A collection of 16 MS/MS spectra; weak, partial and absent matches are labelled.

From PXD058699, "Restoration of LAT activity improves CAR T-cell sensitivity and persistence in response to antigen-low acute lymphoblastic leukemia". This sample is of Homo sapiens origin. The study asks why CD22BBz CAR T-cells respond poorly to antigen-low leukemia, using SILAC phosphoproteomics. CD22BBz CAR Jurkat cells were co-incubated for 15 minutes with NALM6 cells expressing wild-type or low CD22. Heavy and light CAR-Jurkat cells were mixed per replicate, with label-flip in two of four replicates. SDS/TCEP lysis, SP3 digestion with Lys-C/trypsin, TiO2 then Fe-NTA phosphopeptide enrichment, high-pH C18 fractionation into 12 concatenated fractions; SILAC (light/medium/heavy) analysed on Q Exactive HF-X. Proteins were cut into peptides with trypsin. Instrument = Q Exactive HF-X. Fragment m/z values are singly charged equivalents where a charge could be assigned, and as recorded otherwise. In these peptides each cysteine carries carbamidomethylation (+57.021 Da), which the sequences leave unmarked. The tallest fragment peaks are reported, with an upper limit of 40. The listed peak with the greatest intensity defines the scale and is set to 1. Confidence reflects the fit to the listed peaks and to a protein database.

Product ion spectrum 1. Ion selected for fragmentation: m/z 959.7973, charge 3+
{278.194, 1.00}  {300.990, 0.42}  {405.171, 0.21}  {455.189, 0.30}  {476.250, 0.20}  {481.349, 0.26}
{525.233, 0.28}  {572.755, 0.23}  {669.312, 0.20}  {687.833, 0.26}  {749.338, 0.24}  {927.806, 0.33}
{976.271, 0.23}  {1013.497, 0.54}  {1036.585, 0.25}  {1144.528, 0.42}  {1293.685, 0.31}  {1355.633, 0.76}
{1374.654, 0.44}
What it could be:
1) SVISHSVTSDMQTIEQES[+79.9663]PIM[+15.9949]AK[+4.0251]PR[+6.0201], 0.85
Calculated monoisotopic mass: 2876.3694 Da
Mass error: +0.2 ppm
Protein: ADP-ribosylation factor GTPase-activating protein 3 (ARFGAP3, Q9NP61)
Measured neutral mass: 2876.370 Da
Matched peaks: y2 = 278.19; y4 = 481.35; y11-NH3^2 = 687.83; b10 = 1013.50; y9-H3PO4 = 1036.59; b11 = 1144.53; y11-H3PO4 = 1293.69; b13-H2O = 1355.63; y11-NH3 = 1374.65

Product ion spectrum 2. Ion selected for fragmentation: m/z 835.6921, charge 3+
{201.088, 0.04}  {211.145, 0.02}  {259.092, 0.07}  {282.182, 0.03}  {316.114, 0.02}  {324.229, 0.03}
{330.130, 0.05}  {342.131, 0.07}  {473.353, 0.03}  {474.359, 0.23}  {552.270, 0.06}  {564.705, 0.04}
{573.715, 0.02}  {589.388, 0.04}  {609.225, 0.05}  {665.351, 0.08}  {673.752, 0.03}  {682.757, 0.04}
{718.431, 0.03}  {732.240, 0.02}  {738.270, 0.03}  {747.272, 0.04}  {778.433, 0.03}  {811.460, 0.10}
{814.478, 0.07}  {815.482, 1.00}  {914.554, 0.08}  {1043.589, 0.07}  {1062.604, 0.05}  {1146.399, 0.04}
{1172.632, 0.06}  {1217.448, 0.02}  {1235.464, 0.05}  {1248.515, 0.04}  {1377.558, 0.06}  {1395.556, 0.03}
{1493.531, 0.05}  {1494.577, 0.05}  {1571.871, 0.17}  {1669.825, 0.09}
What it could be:
1) VSGDS[+79.9663]S[+79.9663]HTETTAEEVPEDPLLK[+4.0251], 0.15
2) VS[+79.9663]GDS[+79.9663]SHTETTAEEVPEDPLLK[+4.0251], 0.10
3) VS[+79.9663]GDSS[+79.9663]HTETTAEEVPEDPLLK[+4.0251], 0.10
4) VSGDS[+79.9663]SHTET[+79.9663]TAEEVPEDPLLK[+4.0251], 0.10
The site of the modification is ambiguous.
Measured neutral mass: 2504.054 Da
Matched peaks for the first candidate: internal-AE = 201.09; internal-PL = 211.15; internal-EE = 259.09; internal-PLL = 324.23; internal-AEE = 330.13; internal-PED = 342.13; y4 = 474.36; internal-PEDPL = 552.27; y5 = 589.39; internal-PEDPLL = 665.35; b13-H3PO4^2 = 682.76; y6 = 718.43; b7-H3PO4 = 732.24; b14-H3PO4^2 = 747.27; y7 = 815.48; y8 = 914.55; y9 = 1043.59; y10 = 1172.63; b12-H3PO4 = 1235.46; b14-H3PO4 = 1493.53

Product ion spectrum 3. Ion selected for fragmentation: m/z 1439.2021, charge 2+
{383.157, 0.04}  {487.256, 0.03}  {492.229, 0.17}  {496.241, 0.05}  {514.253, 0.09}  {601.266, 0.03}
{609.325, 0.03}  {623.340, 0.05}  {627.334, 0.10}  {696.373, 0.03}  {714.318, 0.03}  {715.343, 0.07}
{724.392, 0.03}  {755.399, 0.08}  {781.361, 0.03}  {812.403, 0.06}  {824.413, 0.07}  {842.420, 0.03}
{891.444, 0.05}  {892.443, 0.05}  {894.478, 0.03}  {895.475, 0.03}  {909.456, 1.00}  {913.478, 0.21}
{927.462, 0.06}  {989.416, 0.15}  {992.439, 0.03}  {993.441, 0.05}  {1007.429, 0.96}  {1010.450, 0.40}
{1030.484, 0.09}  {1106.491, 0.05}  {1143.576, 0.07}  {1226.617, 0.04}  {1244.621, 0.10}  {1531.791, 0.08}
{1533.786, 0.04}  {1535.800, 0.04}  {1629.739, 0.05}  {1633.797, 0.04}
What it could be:
1) EAEALLQSMGLTPESPIVPPPMS[+79.9663]PSSK[+4.0251], 0.50
2) EAEALLQSMGLTPESPIVPPPMSPSS[+79.9663]K[+4.0251], 0.20
3) EAEALLQSMGLTPESPIVPPPMSPS[+79.9663]SK[+4.0251], 0.20
The site of the modification is ambiguous.
Protein: Isoform 2B of Cytoplasmic dynein 1 intermediate chain 2 (DYNC1I2, Q13409-2)
Measured neutral mass: 2876.390 Da
Matched peaks for the first candidate: b4-H2O = 383.16; b5-H2O = 496.24; b5 = 514.25; b6-H2O = 609.33; internal-PESPIV = 623.34; b6 = 627.33; b7 = 755.40; b8-H2O = 824.41; b8 = 842.42; y9-H3PO4 = 913.48; y9-H2O = 993.44; b10 = 1030.48; b11 = 1143.58; b12-H2O = 1226.62; b12 = 1244.62; y15-H3PO4 = 1535.80; y15 = 1633.80

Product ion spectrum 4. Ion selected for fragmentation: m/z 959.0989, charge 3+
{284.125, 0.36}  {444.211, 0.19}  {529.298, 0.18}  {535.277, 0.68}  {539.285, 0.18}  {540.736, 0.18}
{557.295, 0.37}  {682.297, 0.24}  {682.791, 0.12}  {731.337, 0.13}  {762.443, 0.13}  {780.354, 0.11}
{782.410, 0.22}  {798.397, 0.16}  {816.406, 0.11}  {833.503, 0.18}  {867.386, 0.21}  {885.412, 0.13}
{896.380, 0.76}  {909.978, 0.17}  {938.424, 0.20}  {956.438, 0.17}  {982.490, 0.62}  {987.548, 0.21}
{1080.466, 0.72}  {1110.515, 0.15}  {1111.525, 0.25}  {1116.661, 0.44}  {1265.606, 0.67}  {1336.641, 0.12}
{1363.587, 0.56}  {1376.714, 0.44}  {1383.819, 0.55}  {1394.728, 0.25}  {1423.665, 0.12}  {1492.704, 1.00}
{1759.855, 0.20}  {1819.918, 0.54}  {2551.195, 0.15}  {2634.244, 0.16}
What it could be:
1) SGELGLPGAPESSTASAPGEPSPPS[+79.9663]PPCR[+6.0201], 0.90
Calculated monoisotopic mass: 2874.2838 Da
Mass error: -3.1 ppm
Protein: DDB1- and CUL4-associated factor 10 (DCAF10, Q5QP82)
Measured neutral mass: 2874.275 Da
Matched peaks: internal-PGE = 284.13; b5 = 444.21; a6 = 529.30; y4 = 535.28; b6-H2O = 539.29; y9^2 = 540.74; b6 = 557.30; y12^2 = 682.30; b9 = 782.41; y18-H3PO4^2 = 885.41; y7 = 896.38; y9-H3PO4 = 982.49; y9 = 1080.47; y10-H3PO4 = 1111.53; b14-H2O = 1265.61; b15-H2O = 1336.64; y12 = 1363.59; b16-H2O = 1423.67

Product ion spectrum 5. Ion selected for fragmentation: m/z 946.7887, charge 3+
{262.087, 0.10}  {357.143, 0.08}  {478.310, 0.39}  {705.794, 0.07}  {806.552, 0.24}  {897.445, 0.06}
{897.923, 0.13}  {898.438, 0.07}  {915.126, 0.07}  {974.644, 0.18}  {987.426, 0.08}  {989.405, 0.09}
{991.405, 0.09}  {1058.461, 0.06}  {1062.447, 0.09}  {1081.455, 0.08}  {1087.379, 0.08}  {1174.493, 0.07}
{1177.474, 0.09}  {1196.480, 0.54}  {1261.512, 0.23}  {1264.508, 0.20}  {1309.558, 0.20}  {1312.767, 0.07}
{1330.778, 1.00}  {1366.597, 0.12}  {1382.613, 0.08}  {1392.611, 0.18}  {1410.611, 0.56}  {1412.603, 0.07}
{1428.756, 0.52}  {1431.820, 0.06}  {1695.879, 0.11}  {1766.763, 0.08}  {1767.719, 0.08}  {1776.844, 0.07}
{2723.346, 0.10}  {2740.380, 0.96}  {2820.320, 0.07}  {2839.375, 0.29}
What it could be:
1) DNEER[+6.0201]EQSSDLTPSGDVS[+79.9663]PVK[+4.0251]PLSR[+6.0201], 0.90
Calculated monoisotopic mass: 2837.3421 Da
Mass error: +0.8 ppm
Protein: Microprocessor complex subunit DGCR8 (DGCR8, Q8WYQ5)
Measured neutral mass: 2837.344 Da
Matched peaks: internal-PSGD = 357.14; y4 = 478.31; y7 = 806.55; y9-H3PO4 = 974.64; b9 = 1081.46; b10 = 1196.48; b11 = 1309.56; y13-H3PO4 = 1330.78; a12 = 1382.61; b12-H2O = 1392.61; b12 = 1410.61; y13 = 1428.76; y14-H3PO4 = 1431.82; b16 = 1766.76; y24 = 2723.35

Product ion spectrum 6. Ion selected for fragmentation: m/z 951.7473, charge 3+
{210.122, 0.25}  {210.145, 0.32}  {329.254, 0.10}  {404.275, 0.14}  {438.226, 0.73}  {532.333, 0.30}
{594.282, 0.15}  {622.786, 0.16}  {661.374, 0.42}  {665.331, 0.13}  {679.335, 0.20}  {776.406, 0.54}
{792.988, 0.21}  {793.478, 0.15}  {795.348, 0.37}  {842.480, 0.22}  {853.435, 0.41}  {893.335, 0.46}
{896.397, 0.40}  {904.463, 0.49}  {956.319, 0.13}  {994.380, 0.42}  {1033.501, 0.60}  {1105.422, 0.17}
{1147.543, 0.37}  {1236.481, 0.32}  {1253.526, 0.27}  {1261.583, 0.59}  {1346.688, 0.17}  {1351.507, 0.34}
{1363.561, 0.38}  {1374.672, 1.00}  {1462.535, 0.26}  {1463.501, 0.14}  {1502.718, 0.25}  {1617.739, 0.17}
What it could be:
1) R[+6.0201]QLQEDQENNLQDNQTSNSS[+79.9663]PCR[+6.0201], 0.80
2) R[+6.0201]QLQEDQENNLQDNQTSNS[+79.9663]SPCR[+6.0201], 0.20
The site of the modification is ambiguous.
Protein: PHD finger protein 3 (PHF3, Q92576)
Measured neutral mass: 2852.220 Da
Matched peaks for the first candidate: b3 = 404.28; y3 = 438.23; b4 = 532.33; y5-H3PO4 = 594.28; b10-NH3^2 = 622.79; b5 = 661.37; b11-NH3^2 = 679.34; b6 = 776.41; y7-H3PO4 = 795.35; y7 = 893.34; y8-H3PO4 = 896.40; b7 = 904.46; y8 = 994.38; b8 = 1033.50; y9-NH3 = 1105.42; b9 = 1147.54; y10 = 1236.48; y11-H3PO4 = 1253.53; b10 = 1261.58; y11 = 1351.51; b11 = 1374.67; y12-NH3 = 1462.54; b12 = 1502.72; b13 = 1617.74

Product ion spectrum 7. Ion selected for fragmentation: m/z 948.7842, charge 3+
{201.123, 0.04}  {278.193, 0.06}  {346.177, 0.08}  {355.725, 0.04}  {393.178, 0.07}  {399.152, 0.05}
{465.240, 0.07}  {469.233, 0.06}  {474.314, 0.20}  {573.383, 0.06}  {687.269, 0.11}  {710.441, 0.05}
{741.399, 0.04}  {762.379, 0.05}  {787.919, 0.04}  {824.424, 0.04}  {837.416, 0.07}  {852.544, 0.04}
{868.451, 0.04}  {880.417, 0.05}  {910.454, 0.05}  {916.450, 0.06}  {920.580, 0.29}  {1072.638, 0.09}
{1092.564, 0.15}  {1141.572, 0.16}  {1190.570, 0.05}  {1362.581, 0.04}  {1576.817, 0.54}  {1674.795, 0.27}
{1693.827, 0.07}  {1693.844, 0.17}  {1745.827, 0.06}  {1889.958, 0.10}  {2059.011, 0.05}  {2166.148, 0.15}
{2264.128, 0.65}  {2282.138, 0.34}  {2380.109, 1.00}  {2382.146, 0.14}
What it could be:
1) ISYTPPES[+79.9663]PVPSYASST[+79.9663]PLHVPVPR[+6.0201], 0.35
2) ISYTPPES[+79.9663]PVPSY[+79.9663]ASSTPLHVPVPR[+6.0201], 0.20
3) ISYTPPES[+79.9663]PVPSYAS[+79.9663]STPLHVPVPR[+6.0201], 0.10
4) ISYTPPES[+79.9663]PVPSYASS[+79.9663]TPLHVPVPR[+6.0201], 0.10
The site of the modification is ambiguous.
Measured neutral mass: 2843.331 Da
Matched peaks for the first candidate: b2 = 201.12; y2 = 278.19; b3-H2O = 346.18; y6^2 = 355.73; b4 = 465.24; y4 = 474.31; y5 = 573.38; y6 = 710.44; y8 = 920.58; y21-H3PO4^2 = 1141.57; y21^2 = 1190.57; y15 = 1693.84; y17 = 1889.96; y21-H3PO4 = 2282.14; y21 = 2380.11

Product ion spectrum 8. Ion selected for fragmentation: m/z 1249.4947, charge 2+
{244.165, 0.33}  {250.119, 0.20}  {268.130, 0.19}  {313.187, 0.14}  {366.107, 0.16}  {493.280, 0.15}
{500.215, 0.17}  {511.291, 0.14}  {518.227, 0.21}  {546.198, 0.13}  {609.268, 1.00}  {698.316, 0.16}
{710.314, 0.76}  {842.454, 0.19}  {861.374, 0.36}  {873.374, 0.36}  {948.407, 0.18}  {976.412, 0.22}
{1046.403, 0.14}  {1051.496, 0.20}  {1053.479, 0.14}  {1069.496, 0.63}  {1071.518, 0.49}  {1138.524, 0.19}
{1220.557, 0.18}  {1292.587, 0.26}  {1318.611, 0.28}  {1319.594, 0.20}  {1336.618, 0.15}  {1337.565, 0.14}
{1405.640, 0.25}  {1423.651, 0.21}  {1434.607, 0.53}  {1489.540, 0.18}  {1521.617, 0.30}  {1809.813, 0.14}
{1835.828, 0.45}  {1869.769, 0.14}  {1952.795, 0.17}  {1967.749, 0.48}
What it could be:
1) YSPTS[+79.9663]PTYSPTS[+79.9663]PVYTPTS[+79.9663]PK, 0.95
Calculated monoisotopic mass: 2496.9780 Da
Mass error: -1.3 ppm
Protein: DNA-directed RNA polymerase II subunit RPB1 (POLR2A, P24928)
Measured neutral mass: 2496.975 Da
Matched peaks: y2 = 244.17; y3-H3PO4 = 313.19; internal-PTS[+79.9663] = 366.11; y5-H3PO4 = 511.29; b5-H3PO4 = 518.23; y5 = 609.27; y6 = 710.31; y7 = 873.37; y17-H3PO4^2 = 976.41; b9-H2O = 1046.40; y9-H2O = 1051.50; y9 = 1069.50; y10-H3PO4 = 1138.52; y12-H3PO4 = 1336.62; y11 = 1337.57; y13-H3PO4 = 1423.65; y12 = 1434.61; y13 = 1521.62

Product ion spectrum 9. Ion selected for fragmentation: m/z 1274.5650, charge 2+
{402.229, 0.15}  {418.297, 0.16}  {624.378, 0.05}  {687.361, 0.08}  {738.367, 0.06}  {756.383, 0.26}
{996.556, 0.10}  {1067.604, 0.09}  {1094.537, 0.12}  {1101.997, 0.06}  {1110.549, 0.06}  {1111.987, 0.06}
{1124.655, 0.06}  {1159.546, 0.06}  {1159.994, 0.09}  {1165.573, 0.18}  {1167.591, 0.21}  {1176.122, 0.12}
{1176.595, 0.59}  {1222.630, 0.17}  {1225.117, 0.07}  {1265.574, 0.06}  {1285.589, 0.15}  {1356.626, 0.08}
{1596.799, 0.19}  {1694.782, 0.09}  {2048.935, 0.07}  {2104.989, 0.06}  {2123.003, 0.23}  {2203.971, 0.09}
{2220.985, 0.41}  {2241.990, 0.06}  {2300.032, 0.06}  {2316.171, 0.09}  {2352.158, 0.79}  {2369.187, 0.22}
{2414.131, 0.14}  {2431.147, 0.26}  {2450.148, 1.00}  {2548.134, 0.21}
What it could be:
1) K[+4.0251]PGDGEVS[+79.9663]PSTEDAPFQHS[+79.9663]PLGK[+4.0251], 0.90
Calculated monoisotopic mass: 2547.1171 Da
Mass error: -0.7 ppm
Protein: Germinal-center associated nuclear protein (MCM3AP, O60318)
Measured neutral mass: 2547.115 Da
Matched peaks: b4 = 402.23; y4 = 418.30; y6-H3PO4 = 624.38; b7 = 687.36; b8-H3PO4 = 756.38; y9-H3PO4 = 996.56; y10-H3PO4 = 1067.60; y9 = 1094.54; y10 = 1165.57; p-H2O^2 = 1265.57; b13-H3PO4 = 1285.59; b14-H3PO4 = 1356.63; y15-H3PO4 = 1596.80; y15 = 1694.78; y19-H3PO4 = 2048.94; y21-H3PO4 = 2220.99; b22-H3PO4 = 2300.03; p = 2548.13

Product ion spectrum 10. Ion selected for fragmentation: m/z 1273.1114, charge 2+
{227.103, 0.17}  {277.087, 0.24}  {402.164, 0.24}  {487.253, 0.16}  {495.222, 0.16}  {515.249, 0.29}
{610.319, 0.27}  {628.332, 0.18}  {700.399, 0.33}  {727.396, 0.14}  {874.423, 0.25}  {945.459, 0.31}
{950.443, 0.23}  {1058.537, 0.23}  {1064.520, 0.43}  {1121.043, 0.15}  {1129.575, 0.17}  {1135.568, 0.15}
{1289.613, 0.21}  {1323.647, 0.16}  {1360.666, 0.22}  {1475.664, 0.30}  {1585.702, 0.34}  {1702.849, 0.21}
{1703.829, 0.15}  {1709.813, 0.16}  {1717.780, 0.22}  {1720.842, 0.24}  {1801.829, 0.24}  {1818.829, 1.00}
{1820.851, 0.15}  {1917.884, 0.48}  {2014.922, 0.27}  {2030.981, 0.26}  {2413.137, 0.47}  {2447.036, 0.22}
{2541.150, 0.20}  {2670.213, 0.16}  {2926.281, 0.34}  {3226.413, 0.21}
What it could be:
1) TDQGILVTNQDACALASSVSS[+79.9663]PVK[+4.0251], 0.70
2) TDQGILVTNQDACALASSVS[+79.9663]SPVK[+4.0251], 0.20
The site of the modification is ambiguous.
Protein: MAX gene-associated protein (MGA, Q8IWI9)
Measured neutral mass: 2544.208 Da
Matched peaks for the first candidate: b4 = 402.16; a5 = 487.25; b5 = 515.25; b6-H2O = 610.32; b6 = 628.33; b7 = 727.40; y8 = 874.42; y9 = 945.46; y18-H2O^2 = 950.44; y10 = 1058.54; y11 = 1129.58; y12 = 1289.61; y13 = 1360.67; y14 = 1475.66; y15-H2O = 1585.70; y16 = 1717.78; y17-H3PO4 = 1720.84; y17-NH3 = 1801.83; y17 = 1818.83; y18 = 1917.88; b20-NH3 = 2014.92; y19 = 2030.98

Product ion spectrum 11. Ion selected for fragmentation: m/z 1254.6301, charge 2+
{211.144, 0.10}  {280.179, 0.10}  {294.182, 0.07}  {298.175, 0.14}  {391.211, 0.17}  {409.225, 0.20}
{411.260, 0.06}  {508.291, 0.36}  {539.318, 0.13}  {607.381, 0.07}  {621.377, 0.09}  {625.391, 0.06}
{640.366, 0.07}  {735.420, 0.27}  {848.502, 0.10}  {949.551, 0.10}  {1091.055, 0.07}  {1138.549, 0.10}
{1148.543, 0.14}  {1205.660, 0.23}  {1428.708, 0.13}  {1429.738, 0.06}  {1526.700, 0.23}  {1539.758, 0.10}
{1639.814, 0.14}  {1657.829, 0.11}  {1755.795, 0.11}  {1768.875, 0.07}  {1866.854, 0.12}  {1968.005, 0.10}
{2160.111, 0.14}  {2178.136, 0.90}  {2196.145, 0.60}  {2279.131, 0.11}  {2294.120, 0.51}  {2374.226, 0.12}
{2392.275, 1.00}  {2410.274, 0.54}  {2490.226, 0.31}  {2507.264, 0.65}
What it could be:
1) ITPLSLQTQGSS[+79.9663]HETLNIVEEK[+4.0251], 0.65
2) ITPLSLQTQGS[+79.9663]SHETLNIVEEK[+4.0251], 0.25
The site of the modification is ambiguous.
Protein: Band 4.1-like protein 2 (EPB41L2, O43491)
Measured neutral mass: 2507.246 Da
Matched peaks for the first candidate: internal-PL = 211.14; y2 = 280.18; b3-H2O = 294.18; internal-PLS = 298.18; y3-H2O = 391.21; y3 = 409.23; internal-PLSL = 411.26; y4 = 508.29; internal-PLSLQ = 539.32; b6-H2O = 607.38; y5 = 621.38; b6 = 625.39; internal-PLSLQT = 640.37; y6 = 735.42; y7 = 848.50; y8 = 949.55; y20-H2O^2 = 1138.55; y13 = 1526.70; y15-H3PO4 = 1657.83; y15 = 1755.80; y16-NH3 = 1866.85; y20-H3PO4 = 2196.15; y20 = 2294.12

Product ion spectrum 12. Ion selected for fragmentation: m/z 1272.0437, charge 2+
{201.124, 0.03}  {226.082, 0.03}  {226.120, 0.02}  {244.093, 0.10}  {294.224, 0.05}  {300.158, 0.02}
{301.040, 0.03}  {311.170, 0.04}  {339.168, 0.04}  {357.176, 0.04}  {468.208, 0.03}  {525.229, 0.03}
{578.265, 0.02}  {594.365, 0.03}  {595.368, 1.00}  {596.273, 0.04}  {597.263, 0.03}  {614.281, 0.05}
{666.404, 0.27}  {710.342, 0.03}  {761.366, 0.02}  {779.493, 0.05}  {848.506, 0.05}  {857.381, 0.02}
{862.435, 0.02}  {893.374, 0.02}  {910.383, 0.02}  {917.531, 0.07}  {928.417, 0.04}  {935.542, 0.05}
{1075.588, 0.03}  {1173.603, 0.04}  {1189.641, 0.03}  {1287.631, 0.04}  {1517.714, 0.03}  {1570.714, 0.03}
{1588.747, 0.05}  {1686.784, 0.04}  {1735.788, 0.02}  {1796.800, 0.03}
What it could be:
1) ENIEGAQDATENS[+79.9663]ASS[+79.9663]LAPGFIR[+6.0201], 0.70
2) ENIEGAQDATENS[+79.9663]AS[+79.9663]SLAPGFIR[+6.0201], 0.15
3) ENIEGAQDAT[+79.9663]ENSASS[+79.9663]LAPGFIR[+6.0201], 0.10
The site of the modification is ambiguous.
Protein: Tyrosine-protein kinase ABL2 (ABL2, P42684)
Measured neutral mass: 2542.073 Da
Matched peaks for the first candidate: b2-H2O = 226.08; internal-APG = 226.12; b2 = 244.09; y2 = 294.22; internal-IEG = 300.16; b3-H2O = 339.17; b3 = 357.18; b4-H2O = 468.21; b5-H2O = 525.23; y5 = 595.37; b6-H2O = 596.27; b6-NH3 = 597.26; b6 = 614.28; y6 = 666.40; y7 = 779.49; y8-H3PO4 = 848.51; b9-H2O = 910.38; b9 = 928.42; y9-H3PO4 = 935.54; y12-H3PO4 = 1287.63; y14-H3PO4 = 1517.71; y15-H3PO4 = 1588.75

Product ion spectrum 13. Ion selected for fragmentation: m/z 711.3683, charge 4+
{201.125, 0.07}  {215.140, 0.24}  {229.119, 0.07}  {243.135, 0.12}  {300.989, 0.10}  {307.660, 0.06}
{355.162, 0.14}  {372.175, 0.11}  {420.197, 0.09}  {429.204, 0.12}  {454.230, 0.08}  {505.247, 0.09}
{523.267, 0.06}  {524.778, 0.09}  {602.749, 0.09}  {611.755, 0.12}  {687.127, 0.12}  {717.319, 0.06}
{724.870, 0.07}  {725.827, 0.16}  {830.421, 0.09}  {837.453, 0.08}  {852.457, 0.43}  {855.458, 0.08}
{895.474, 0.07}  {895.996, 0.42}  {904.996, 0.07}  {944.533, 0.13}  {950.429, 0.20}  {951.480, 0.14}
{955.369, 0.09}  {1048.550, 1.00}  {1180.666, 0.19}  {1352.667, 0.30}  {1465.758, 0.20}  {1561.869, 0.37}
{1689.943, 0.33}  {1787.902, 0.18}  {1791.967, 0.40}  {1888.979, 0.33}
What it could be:
1) R[+6.0201]TGS[+79.9663]DHTNPTSPLLVK[+4.0251]PSDLLEENK[+4.0251], 0.55
2) R[+6.0201]T[+79.9663]GSDHTNPTSPLLVK[+4.0251]PSDLLEENK[+4.0251], 0.30
The site of the modification is ambiguous.
Protein: RalBP1-associated Eps domain-containing protein 1 (REPS1, Q96D71)
Measured neutral mass: 2841.444 Da
Matched peaks for the first candidate: internal-DL-CO = 201.13; internal-LE-CO = 215.14; internal-DL = 229.12; internal-LE = 243.14; b7-H3PO4^2 = 372.18; b8-H3PO4^2 = 429.20; b5-H3PO4 = 505.25; y4 = 523.27; y9^2 = 524.78; b11-H2O^2 = 611.76; b13-NH3^2 = 717.32; b13^2 = 725.83; y8 = 951.48; b8 = 955.37; y9 = 1048.55; y10 = 1180.67; b13-H3PO4 = 1352.67; b14-H3PO4 = 1465.76

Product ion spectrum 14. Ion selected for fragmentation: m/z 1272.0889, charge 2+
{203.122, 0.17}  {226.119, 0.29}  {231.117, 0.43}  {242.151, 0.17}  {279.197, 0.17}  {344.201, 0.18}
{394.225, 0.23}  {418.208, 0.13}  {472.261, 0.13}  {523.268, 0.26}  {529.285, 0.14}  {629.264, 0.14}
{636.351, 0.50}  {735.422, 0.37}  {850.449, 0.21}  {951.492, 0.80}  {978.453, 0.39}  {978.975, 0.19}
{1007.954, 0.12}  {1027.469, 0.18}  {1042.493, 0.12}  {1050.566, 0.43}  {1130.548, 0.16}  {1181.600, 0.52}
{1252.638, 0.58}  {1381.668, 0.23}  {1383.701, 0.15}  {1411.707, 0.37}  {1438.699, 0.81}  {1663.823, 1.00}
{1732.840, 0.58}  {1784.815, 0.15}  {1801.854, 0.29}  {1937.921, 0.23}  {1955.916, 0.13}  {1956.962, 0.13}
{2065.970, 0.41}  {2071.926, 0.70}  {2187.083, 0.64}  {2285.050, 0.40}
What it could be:
1) MVIQGPSS[+79.9663]PQGEAMVTDVLEDQK[+4.0251], 0.90
2) MVIQGPS[+79.9663]SPQGEAMVTDVLEDQK[+4.0251], 0.05
The site of the modification is ambiguous.
Calculated monoisotopic mass: 2542.1634 Da
Mass error: -0.1 ppm
Protein: TP53-binding protein 1 (TP53BP1, Q12888)
Measured neutral mass: 2542.163 Da
Matched peaks for the first candidate: a2 = 203.12; internal-PQ = 226.12; b2 = 231.12; internal-IQ = 242.15; y2 = 279.20; b3 = 344.20; y3 = 394.23; b4 = 472.26; y4 = 523.27; b5 = 529.29; y5 = 636.35; y6 = 735.42; y7 = 850.45; y8 = 951.49; y18^2 = 1007.95; y19-H2O^2 = 1027.47; y9 = 1050.57; y10 = 1181.60; y11 = 1252.64; y12 = 1381.67; y13 = 1438.70; y15 = 1663.82; y16-H3PO4 = 1732.84; y19 = 2071.93

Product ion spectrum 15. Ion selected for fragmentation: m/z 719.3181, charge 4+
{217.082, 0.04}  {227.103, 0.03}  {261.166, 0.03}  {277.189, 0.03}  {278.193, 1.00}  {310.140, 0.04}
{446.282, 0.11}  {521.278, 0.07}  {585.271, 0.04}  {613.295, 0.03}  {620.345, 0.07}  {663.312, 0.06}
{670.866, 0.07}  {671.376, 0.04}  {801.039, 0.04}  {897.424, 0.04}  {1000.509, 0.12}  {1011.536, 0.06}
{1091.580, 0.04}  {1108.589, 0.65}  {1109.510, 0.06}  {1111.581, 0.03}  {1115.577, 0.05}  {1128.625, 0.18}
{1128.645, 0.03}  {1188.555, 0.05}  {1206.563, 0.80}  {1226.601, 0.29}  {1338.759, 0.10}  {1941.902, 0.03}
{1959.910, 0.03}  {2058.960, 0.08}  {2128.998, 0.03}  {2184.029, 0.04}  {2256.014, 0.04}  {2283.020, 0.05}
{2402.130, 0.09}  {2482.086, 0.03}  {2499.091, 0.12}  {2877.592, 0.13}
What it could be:
1) SES[+79.9663]GTDLR[+6.0201]EHS[+79.9663]PSESEK[+4.0251]EVVGADPR[+6.0201], 0.15
2) SESGTDLR[+6.0201]EHS[+79.9663]PSES[+79.9663]EK[+4.0251]EVVGADPR[+6.0201], 0.10
3) SESGTDLR[+6.0201]EHS[+79.9663]PS[+79.9663]ESEK[+4.0251]EVVGADPR[+6.0201], 0.10
4) SESGT[+79.9663]DLR[+6.0201]EHS[+79.9663]PSESEK[+4.0251]EVVGADPR[+6.0201], 0.05
The site of the modification is ambiguous.
Measured neutral mass: 2873.243 Da
Matched peaks for the first candidate: b2 = 217.08; y2-NH3 = 261.17; y2 = 278.19; y5 = 521.28; y6 = 620.35; b20-H3PO4 = 2256.01; b23-H3PO4 = 2499.09

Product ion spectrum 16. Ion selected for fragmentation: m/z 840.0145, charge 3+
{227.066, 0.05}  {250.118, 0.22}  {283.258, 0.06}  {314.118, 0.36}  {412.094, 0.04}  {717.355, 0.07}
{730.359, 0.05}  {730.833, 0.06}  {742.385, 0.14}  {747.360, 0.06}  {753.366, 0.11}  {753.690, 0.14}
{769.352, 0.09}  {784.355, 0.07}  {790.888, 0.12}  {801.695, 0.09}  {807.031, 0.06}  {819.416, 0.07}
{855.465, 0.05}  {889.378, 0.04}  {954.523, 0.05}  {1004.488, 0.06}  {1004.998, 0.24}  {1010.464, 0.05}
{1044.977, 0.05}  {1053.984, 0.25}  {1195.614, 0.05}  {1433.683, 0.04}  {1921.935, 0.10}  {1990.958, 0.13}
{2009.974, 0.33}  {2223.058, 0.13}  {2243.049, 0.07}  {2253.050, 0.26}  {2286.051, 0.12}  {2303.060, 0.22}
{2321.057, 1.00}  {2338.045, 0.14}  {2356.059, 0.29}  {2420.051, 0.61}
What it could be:
1) S[+79.9663]PM[+15.9949]STNSSVHTGS[+79.9663]DVEQDAEK[+4.0251]K[+4.0251], 0.70
2) S[+79.9663]PM[+15.9949]STNSSVHT[+79.9663]GSDVEQDAEK[+4.0251]K[+4.0251], 0.15
The site of the modification is ambiguous.
Measured neutral mass: 2517.022 Da
Matched peaks for the first candidate: y2 = 283.26; b3-H3PO4 = 314.12; b3 = 412.09; y13-H3PO4^2 = 717.36; y21^3 = 784.36; y7 = 855.47; b9-H3PO4 = 889.38; y8 = 954.52; y19-H3PO4^2 = 1005.00; y18^2 = 1010.46; y19-H2O^2 = 1044.98; y19^2 = 1053.98; y11-H3PO4 = 1195.61; y18-H3PO4 = 1921.94; y21-H3PO4 = 2253.05